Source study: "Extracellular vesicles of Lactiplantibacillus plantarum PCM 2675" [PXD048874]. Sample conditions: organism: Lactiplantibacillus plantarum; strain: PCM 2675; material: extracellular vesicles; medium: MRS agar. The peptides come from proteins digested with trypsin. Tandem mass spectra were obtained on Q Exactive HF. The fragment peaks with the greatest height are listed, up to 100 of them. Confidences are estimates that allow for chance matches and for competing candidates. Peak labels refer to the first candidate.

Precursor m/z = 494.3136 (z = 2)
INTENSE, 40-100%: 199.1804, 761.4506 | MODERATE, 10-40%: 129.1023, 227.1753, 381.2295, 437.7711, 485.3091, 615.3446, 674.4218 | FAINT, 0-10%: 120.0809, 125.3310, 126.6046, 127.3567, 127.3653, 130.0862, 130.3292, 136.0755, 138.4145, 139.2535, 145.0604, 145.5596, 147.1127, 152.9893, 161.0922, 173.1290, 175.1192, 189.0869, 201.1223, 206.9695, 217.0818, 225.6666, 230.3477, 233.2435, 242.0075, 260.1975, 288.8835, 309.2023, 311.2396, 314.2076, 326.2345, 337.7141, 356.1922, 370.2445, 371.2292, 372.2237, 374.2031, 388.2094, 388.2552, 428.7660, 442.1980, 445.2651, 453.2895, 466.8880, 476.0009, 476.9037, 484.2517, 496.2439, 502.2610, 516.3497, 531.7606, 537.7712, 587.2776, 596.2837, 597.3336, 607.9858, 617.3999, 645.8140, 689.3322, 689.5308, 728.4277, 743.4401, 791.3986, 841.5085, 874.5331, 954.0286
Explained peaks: 147.1127 -> y1 +K, 260.1975 -> y2 +I, 388.2552 -> y3 +Q, 516.3497 -> y4 +K, 617.3999 -> y5 +T, 309.2023 -> y5 2+, 674.4218 -> y6 +G, 337.7141 -> y6 2+, 761.4506 -> y7 +S, 381.2295 -> y7 2+, 874.5331 -> y8 +L, 437.7711 -> y8 2+, 227.1753 -> b2 +LL, 314.2076 -> b3 +S, 371.2292 -> b4 +G, 728.4277 -> b7 +TKQ, 841.5085 -> b8 +I, 129.1023 -> y1-H2O, 130.0862 -> y1-NH3, 370.2445 -> y3-H2O, 743.4401 -> y7-H2O, 372.2237 -> y7-H2O 2+, 428.7660 -> y8-H2O 2+, 199.1804 -> a2, 485.3091 -> prec-H2O 2+, 145.0604 -> internal SG, 173.1290 -> internal LS-CO, 201.1223 -> internal LS, 374.2031 -> internal SGTK
Peptide call: LLSGTKQIK [moderate]; or LLSGTKQLK [very weak]